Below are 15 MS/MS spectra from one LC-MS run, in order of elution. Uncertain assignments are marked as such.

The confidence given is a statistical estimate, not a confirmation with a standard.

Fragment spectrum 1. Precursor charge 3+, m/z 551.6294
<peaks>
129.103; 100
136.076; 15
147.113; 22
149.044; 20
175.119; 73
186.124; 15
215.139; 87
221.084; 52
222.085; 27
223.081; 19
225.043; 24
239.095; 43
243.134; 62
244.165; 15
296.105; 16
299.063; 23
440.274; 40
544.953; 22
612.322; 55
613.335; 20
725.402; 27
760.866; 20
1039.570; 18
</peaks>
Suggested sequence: LEAN[Deamidated]GKNSIIGDHKR
Reliability: moderate
Precursor neutral mass: 1651.866 Da
Annotation: y1 at 175.119, int(GK) at 186.124, a2 at 215.139, b2 at 243.134, y3 at 440.274, y5 at 612.322, y6 at 725.402, y9 at 1039.570

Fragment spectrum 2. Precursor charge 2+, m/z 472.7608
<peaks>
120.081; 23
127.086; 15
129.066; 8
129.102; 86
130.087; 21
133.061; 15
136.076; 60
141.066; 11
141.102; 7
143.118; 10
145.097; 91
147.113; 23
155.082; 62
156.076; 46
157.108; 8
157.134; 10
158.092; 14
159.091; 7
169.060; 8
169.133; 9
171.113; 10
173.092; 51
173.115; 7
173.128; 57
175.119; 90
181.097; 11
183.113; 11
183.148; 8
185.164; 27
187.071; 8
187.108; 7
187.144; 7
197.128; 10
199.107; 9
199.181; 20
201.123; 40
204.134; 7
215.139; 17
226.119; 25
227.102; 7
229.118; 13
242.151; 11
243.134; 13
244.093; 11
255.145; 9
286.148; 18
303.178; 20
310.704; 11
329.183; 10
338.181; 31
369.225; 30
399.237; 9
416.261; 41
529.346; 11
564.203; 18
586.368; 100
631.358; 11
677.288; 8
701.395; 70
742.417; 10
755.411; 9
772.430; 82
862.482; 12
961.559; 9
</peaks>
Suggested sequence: ATADGLIQR
Reliability: very high
Modifications: none
Precursor error: -1.7 ppm
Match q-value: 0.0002
Precursor neutral mass: 943.507 Da
Annotation: int(GL-CO) at 143.118, a2 at 145.097, b2-H2O at 155.082, y1-H2O at 157.108, y1-NH3 at 158.092, int(GL) at 171.113, b2 at 173.092, y1 at 175.119, int(AD) at 187.071, b3-H2O at 226.119, int(IQ) at 242.151, int(ADG) at 244.093, y2-NH3 at 286.148, y2 at 303.178, y3-NH3 at 399.237, y3 at 416.261, y4 at 529.346, y5 at 586.368, y6 at 701.395, y7-NH3 at 755.411, y7 at 772.430

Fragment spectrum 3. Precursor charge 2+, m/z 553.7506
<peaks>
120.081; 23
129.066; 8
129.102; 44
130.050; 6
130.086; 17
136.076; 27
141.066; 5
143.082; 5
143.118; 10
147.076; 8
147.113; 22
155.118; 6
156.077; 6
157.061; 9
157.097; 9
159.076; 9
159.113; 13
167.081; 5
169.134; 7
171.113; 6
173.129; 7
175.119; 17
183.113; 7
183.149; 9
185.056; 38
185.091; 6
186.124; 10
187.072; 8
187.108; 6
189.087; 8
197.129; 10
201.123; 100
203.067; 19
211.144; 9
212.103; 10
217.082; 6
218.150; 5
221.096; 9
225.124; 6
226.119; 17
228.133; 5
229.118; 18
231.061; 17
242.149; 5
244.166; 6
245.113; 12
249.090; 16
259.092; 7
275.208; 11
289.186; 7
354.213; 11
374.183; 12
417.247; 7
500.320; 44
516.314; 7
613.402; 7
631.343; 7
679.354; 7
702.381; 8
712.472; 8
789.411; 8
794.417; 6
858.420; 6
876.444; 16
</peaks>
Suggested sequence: not identified
Precursor neutral mass: 1105.487 Da

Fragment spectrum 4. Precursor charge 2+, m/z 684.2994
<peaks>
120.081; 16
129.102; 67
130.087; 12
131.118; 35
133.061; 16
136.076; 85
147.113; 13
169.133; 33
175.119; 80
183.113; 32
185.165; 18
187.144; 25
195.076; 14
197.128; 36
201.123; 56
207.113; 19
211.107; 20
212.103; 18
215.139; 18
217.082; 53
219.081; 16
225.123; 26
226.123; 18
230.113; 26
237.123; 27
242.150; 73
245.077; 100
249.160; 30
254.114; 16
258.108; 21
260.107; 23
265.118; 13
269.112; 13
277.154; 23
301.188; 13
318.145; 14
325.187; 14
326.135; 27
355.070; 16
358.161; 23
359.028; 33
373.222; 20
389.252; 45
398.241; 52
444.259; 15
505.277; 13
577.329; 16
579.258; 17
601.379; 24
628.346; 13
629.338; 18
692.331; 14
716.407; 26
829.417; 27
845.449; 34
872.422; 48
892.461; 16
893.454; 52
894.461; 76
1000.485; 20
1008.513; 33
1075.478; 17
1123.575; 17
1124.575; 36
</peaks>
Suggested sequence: EVDMSNIQEM[Oxidation]R
Reliability: low
Precursor neutral mass: 1366.584 Da
Annotation: y1 at 175.119, a2 at 201.123, b2-H2O at 211.107, b3-H2O at 326.135, y4 at 579.258, y5-CH4SO at 628.346, y5 at 692.331, y7-CH4SO at 829.417, y9-CH4SO at 1075.478

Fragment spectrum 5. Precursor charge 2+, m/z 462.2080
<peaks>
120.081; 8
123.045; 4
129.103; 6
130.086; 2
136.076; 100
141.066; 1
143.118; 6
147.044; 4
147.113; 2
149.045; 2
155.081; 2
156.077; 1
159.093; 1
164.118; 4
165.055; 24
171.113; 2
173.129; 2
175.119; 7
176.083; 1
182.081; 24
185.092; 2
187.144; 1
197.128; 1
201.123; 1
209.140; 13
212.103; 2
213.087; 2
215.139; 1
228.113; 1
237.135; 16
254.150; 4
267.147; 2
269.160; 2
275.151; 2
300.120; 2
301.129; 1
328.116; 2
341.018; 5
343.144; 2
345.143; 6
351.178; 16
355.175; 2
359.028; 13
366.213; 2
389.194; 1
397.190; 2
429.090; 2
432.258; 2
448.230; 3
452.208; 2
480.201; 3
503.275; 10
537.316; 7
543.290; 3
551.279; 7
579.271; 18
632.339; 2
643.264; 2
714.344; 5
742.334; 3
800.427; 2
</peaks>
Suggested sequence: HVGGPMYY
Reliability: high
Modifications: none
Precursor error: +0.8 ppm
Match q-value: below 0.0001
Precursor neutral mass: 922.401 Da
Annotation: Y immonium at 136.076, int(GP) at 155.081, y1 at 182.081, a2 at 209.140, int(GGP) at 212.103, b2 at 237.135, int(GGPM) at 343.144, y2 at 345.143, b4 at 351.178, b5 at 448.230, a6 at 551.279, b6 at 579.271, a7 at 714.344, b7 at 742.334

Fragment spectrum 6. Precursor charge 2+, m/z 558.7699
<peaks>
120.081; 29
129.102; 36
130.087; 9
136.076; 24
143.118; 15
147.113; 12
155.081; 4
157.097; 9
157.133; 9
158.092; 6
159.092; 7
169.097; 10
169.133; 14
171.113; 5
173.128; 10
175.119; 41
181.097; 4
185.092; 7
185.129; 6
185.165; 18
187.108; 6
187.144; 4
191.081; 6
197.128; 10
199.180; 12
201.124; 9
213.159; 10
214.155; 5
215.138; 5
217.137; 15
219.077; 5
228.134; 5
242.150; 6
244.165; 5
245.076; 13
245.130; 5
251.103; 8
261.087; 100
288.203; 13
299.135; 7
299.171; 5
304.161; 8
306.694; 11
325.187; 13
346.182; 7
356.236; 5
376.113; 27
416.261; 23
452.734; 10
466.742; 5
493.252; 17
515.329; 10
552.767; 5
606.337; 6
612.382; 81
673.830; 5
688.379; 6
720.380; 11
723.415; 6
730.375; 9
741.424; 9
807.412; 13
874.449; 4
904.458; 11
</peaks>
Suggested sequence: YN[Ammonia-loss]DEPVQIR
Reliability: moderate
Precursor neutral mass: 1115.525 Da
Annotation: Y immonium at 136.076, y1-NH3 at 158.092, int(PV-CO) at 169.133, y1 at 175.119, int(PV) at 197.128, int(QI-CO) at 214.155, int(VQ) at 228.134, int(QI) at 242.150, int(DE) at 245.076, b2 at 261.087, y2 at 288.203, y5(2+) at 306.694, int(PVQ) at 325.187, b3 at 376.113, y3 at 416.261, y4 at 515.329, y5 at 612.382, y6-H2O at 723.415, y6 at 741.424

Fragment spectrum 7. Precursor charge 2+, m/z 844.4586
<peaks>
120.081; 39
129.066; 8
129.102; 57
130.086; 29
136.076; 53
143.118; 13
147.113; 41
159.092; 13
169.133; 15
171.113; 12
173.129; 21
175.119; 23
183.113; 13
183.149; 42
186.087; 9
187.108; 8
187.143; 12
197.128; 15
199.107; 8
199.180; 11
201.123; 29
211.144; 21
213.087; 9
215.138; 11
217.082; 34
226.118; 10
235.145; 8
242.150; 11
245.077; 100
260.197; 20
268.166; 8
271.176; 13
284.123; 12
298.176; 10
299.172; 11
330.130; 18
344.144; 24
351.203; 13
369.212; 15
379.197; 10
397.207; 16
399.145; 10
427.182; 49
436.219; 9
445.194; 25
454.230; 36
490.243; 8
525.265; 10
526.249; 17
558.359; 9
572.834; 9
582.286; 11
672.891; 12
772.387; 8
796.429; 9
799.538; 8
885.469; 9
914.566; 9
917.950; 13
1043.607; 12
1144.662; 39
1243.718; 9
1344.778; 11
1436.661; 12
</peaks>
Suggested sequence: DEVTVTEDKINALIK
Reliability: very high
Modifications: none
Precursor error: -0.8 ppm
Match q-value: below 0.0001
Precursor neutral mass: 1686.903 Da
Annotation: y1-H2O at 129.102, y1-NH3 at 130.086, y1 at 147.113, a2 at 217.082, b2 at 245.077, y2 at 260.197, int(INA) at 299.172, b3 at 344.144, b4-H2O at 427.182, b4 at 445.194, b5-H2O at 526.249, y5 at 558.359, y10(2+) at 572.834, y12(2+) at 672.891, y7 at 799.538, y8 at 914.566, y9 at 1043.607, y10 at 1144.662, y11 at 1243.718, y12 at 1344.778

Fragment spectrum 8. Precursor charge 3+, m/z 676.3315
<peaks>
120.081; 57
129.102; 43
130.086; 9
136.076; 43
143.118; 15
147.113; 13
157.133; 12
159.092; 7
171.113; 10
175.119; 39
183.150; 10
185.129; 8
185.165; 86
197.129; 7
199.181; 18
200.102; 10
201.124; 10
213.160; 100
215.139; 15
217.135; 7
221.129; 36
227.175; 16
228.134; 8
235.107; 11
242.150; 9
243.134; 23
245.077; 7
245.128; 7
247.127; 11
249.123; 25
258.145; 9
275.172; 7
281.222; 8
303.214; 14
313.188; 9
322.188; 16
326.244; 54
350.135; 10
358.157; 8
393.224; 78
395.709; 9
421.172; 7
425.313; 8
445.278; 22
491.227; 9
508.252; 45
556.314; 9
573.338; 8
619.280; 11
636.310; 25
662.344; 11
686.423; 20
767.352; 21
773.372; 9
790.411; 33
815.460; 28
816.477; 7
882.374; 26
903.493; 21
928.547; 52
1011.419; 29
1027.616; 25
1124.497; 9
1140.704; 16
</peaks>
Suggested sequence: IKADYAQLLEDMQN[Deamidated]AFR
Reliability: high
Modifications: deamidation on N14
Precursor error: -5.1 ppm
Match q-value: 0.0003
Precursor neutral mass: 2025.973 Da
Annotation: F immonium at 120.081, Y immonium at 136.076, y1 at 175.119, int(AQL) at 313.188, y2 at 322.188, int(ADY) at 350.135, y3 at 393.224, b7(2+) at 395.709, int(ADYA) at 421.172, y4-NH3 at 491.227, y4 at 508.252, y5-NH3 at 619.280, y5 at 636.310, y6 at 767.352, b7 at 790.411, y7 at 882.374, b8 at 903.493, y8 at 1011.419, y9 at 1124.497

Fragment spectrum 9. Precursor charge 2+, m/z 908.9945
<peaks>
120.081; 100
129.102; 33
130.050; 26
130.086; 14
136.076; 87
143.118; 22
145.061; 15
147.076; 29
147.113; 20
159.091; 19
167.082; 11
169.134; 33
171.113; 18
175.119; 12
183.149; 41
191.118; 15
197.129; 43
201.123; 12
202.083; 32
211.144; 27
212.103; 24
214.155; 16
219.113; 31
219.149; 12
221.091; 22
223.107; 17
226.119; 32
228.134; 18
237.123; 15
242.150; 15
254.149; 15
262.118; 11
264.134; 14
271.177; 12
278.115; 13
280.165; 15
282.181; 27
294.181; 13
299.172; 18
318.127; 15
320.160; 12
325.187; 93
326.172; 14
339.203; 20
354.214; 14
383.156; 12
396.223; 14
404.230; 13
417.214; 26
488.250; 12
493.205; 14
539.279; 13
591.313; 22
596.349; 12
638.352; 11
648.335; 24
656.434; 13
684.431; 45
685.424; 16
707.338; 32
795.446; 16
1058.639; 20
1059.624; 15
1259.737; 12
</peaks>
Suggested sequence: QLGSLGVLGITAPVQYGGS
Reliability: low
Precursor neutral mass: 1815.974 Da
Annotation: Y immonium at 136.076, y2-H2O at 145.061, y3-H2O at 202.083, a2 at 214.155, b2 at 242.150, a3 at 271.177, b3 at 299.172, y4 at 383.156, y5-H2O at 493.205, b6-NH3 at 539.279, b7-NH3 at 638.352, y7 at 707.338

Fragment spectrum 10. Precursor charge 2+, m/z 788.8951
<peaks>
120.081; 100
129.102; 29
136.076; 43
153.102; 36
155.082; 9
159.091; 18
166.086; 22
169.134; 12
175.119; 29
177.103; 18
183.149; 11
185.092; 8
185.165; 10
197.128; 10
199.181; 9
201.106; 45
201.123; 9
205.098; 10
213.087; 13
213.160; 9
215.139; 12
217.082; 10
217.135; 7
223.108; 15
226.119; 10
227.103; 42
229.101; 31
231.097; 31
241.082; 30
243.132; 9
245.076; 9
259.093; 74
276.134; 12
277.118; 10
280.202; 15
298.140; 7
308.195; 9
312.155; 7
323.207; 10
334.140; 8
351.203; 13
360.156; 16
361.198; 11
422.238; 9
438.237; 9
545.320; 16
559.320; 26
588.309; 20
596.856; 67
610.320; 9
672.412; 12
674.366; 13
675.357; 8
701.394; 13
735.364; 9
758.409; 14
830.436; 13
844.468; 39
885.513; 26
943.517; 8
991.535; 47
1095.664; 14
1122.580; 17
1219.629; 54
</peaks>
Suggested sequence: EEVPMFGLEAIWR
Reliability: very high
Modifications: none
Precursor error: +0.1 ppm
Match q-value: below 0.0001
Precursor neutral mass: 1575.776 Da
Annotation: F immonium at 120.081, W immonium at 159.091, y1 at 175.119, a2 at 231.097, b2-H2O at 241.082, b2 at 259.093, y2 at 361.198, y4 at 545.320, y10(2+) at 610.320, y5 at 674.366, y7 at 844.468, y8 at 991.535, y9 at 1122.580, y10 at 1219.629

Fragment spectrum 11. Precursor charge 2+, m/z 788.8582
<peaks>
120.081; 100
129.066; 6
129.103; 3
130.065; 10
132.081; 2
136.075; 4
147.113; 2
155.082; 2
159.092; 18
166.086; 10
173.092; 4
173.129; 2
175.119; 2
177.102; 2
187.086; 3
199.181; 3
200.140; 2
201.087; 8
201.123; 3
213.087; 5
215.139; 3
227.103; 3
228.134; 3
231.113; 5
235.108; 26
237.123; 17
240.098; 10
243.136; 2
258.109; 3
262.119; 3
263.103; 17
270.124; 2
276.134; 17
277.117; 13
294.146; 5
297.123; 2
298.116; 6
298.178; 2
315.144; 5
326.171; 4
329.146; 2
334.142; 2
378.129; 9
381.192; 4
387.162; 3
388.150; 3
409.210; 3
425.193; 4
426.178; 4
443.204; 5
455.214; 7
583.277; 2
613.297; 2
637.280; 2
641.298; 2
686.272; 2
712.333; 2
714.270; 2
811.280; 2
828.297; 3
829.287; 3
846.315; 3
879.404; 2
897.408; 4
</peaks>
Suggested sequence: QWQPDIEWAEQF
Reliability: moderate
Precursor neutral mass: 1575.702 Da
Annotation: F immonium at 120.081, W immonium at 159.092, y1 at 166.086, int(AE-CO) at 173.092, int(AE) at 201.087, int(PD) at 213.087, int(IE-CO) at 215.139, int(EQ-H2O) at 240.098, int(IE) at 243.136, int(EQ) at 258.109, y2-H2O at 276.134, y2-NH3 at 277.117, y2 at 294.146, b2-NH3 at 298.116, b2 at 315.144, int(PDI) at 326.171, int(AEQ) at 329.146, b3-H2O at 425.193, b3-NH3 at 426.178, b3 at 443.204, int(PDIE) at 455.214, b5-H2O at 637.280, int(PDIEWA) at 712.333, b7-H2O at 879.404, b7 at 897.408

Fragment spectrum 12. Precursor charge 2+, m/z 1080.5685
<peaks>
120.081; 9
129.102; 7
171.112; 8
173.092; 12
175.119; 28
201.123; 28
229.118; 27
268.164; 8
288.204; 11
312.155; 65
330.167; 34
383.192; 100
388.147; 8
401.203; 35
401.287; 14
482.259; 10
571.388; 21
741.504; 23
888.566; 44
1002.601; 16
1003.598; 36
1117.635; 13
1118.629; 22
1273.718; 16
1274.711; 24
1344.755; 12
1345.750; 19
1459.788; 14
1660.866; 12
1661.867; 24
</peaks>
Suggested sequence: DLTAVSNNAGVDN[Deamidated]FGLGLLLR
Reliability: high
Modifications: deamidation on N13
Precursor error: +0.1 ppm
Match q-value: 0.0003
Precursor neutral mass: 2159.122 Da
Annotation: F immonium at 120.081, int(AV) at 171.112, int(TA) at 173.092, y1 at 175.119, a2 at 201.123, b2 at 229.118, y2 at 288.204, b3-H2O at 312.155, b3 at 330.167, b4-H2O at 383.192, b4 at 401.203, y3 at 401.287, b5-H2O at 482.259, y5 at 571.388, y7 at 741.504, y8 at 888.566, y9 at 1003.598, y10 at 1118.629, y12 at 1274.711, y13 at 1345.750, y14 at 1459.788, y16 at 1660.866

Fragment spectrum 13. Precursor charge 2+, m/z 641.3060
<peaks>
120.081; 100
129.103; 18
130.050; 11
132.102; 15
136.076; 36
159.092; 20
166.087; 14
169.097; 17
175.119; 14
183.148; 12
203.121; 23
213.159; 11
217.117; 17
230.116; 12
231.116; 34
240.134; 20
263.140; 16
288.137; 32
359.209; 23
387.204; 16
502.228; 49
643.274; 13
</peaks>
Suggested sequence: MVGVPAAFDMML
Reliability: high
Modifications: none
Precursor error: +0.6 ppm
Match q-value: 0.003
Precursor neutral mass: 1280.597 Da
Annotation: F immonium at 120.081, y1 at 132.102, int(PA) at 169.097, a2 at 203.121, b2 at 231.116, int(PAA) at 240.134, y2 at 263.140, b3 at 288.137, a4 at 359.209, b4 at 387.204, int(PAAFD) at 502.228

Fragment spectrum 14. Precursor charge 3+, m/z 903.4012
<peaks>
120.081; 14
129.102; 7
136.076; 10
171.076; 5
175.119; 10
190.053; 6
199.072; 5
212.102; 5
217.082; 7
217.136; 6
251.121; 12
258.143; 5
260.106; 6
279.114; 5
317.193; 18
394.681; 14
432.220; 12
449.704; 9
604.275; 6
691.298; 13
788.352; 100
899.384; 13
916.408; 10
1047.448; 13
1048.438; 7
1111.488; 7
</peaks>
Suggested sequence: ELSESNQEELGSQVMAEGPGESQDR isolated at M+2
Reliability: low
Precursor neutral mass: 2707.182 Da (M+2 peak)
Annotation: y1 at 175.119, int(SE-H2O) at 199.072, int(GPG) at 212.102, int(SE) at 217.082, int(LGS) at 258.143, y7(2+) at 394.681, y6 at 691.298, b7 at 788.352, b8-H2O at 899.384

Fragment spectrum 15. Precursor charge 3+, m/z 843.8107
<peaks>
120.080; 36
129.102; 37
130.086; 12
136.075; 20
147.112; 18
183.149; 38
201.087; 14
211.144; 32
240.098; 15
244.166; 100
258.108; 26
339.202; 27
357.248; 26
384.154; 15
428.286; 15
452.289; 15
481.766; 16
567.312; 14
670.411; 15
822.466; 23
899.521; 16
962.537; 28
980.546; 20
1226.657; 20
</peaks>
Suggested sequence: IPQLLDAAASPLIAEQEVLEALPK
Reliability: high
Modifications: none
Precursor error: +0.0 ppm
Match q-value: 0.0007
Precursor neutral mass: 2528.410 Da
Annotation: y1-H2O at 129.102, y1-NH3 at 130.086, y1 at 147.112, a2 at 183.149, int(AE) at 201.087, b2 at 211.144, int(EQ-H2O) at 240.098, y2 at 244.166, int(EQ) at 258.108, b3 at 339.202, y3 at 357.248, y4 at 428.286, b4 at 452.289, int(PQLLD) at 567.312, y6 at 670.411, b8 at 822.466, b10-H2O at 962.537, b10 at 980.546, y11 at 1226.657

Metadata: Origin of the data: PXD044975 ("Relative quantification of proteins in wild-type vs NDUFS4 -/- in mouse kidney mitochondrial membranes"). The sample was prepared from Mus musculus. Recorded for this sample: material: kidney mitochondrial membranes; genotype: wild type; health: healthy; time: age 4-5 weeks. Digestion enzyme: trypsin. Acquired on Q Exactive HF with HCD.